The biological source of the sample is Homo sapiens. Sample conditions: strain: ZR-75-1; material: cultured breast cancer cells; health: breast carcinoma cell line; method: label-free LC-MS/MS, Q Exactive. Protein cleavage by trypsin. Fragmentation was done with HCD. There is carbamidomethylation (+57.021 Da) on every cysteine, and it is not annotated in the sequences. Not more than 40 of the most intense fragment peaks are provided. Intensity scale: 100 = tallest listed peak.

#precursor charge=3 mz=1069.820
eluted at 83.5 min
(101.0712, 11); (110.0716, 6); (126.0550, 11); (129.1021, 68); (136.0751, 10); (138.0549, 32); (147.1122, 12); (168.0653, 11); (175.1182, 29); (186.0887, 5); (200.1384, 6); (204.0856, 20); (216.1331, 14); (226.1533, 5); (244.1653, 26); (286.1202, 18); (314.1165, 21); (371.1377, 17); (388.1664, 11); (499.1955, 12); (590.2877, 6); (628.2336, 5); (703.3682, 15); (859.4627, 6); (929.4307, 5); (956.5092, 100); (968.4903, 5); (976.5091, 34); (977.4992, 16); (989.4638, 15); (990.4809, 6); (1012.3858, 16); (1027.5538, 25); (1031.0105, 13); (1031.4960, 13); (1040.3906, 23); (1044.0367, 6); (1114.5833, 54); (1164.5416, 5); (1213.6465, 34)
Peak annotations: y1 at 175.1182, y5 at 590.2877, y6 at 703.3682, y8 at 859.4627, y9 at 956.5092, y10 at 1027.5538, y11 at 1114.5833, y12 at 1213.6465, y20²⁺ at 1031.0105, immonium Q at 101.0712
First choice: [Acetyl]-CGIGQEEMEASSSQDQSKVSAPGVLTAQDR [0.75]; else CGIGQEEMEASSSQDQSK[Acetyl]VSAPGVLTAQDR [0.10]
The fragments leave the site open.
Protein match: 182 kDa tankyrase-1-binding protein (TNKS1BP1, Q9C0C2)
Position in protein: 794-823